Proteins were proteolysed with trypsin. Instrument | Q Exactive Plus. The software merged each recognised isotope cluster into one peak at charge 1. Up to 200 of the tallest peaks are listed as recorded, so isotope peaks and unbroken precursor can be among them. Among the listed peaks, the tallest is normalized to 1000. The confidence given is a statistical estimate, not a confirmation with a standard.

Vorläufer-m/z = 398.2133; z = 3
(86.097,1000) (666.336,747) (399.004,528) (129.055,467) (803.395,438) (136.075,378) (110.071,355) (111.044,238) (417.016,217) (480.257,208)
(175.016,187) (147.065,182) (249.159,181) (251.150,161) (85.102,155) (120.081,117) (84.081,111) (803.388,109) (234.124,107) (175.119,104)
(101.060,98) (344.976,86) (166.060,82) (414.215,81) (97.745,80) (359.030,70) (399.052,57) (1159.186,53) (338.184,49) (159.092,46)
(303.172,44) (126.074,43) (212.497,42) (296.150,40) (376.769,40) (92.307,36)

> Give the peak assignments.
{"175.119": "y1", "338.184": "y2", "480.257": "y4", "666.336": "y5", "803.395": "y6", "249.159": "a2", "251.150": "internal LH", "414.215": "internal YLH", "86.097": "immonium L/I", "110.071": "immonium H", "136.075": "immonium Y", "159.092": "immonium W"}

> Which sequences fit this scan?
1. IYLHWAAYR	very high

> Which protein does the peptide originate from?
Uncharacterized protein (BKM63_19670, A0A1J7C3A5), residues 94 to 102.